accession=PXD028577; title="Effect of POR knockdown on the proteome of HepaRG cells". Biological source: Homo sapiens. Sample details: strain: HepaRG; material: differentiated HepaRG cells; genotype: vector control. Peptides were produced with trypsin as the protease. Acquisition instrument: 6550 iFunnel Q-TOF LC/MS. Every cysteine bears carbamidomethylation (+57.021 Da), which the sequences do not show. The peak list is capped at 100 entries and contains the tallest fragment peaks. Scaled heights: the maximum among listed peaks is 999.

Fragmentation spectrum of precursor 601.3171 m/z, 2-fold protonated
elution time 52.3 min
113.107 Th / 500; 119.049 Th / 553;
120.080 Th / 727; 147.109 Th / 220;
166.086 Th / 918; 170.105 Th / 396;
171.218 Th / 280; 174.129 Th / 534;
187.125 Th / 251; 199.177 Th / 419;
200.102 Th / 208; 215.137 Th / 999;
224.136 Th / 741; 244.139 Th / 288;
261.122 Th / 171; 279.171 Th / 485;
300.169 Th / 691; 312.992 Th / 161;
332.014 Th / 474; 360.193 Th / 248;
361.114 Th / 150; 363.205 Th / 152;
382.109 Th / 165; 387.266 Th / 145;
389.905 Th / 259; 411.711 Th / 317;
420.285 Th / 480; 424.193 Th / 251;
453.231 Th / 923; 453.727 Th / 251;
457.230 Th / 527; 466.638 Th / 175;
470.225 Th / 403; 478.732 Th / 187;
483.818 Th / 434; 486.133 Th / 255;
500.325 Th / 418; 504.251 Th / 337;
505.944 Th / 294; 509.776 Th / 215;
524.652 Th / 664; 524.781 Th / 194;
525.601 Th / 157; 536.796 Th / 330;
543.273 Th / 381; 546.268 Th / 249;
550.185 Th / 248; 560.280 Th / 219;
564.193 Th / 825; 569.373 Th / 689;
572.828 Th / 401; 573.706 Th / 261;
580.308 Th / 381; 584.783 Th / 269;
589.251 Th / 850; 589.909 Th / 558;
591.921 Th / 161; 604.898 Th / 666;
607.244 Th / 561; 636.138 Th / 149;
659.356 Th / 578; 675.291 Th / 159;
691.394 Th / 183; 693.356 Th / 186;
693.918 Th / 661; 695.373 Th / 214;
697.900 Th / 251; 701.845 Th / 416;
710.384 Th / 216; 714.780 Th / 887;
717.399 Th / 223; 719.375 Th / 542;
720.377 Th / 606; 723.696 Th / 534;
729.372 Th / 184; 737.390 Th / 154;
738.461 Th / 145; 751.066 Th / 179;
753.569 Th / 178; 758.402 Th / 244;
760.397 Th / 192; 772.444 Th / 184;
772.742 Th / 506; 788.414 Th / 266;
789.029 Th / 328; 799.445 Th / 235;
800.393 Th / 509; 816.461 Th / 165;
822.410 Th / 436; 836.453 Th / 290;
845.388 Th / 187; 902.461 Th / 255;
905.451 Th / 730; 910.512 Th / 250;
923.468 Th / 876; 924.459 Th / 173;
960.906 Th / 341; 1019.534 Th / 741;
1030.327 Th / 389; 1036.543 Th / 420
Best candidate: IWPYVYTLF 98%
Formula: C64H84N10O13 | Monoisotopic mass: 1200.6219 Da | Error: -1.9 ppm | Share of listed intensity explained: 18% | Backbone bonds with an ion: 6 of 8 | Specificity: one end was not made by the enzyme | Order taken from the database: I1-W2, P3-Y4
Assigned peaks:
166.086	y1
279.171	y2
543.273	y4
902.461	y7
300.169	b2
560.280	b4
659.356	b5
822.410	b6
923.468	b7
1036.543	b8
905.451	b7-18
120.080	imm(F)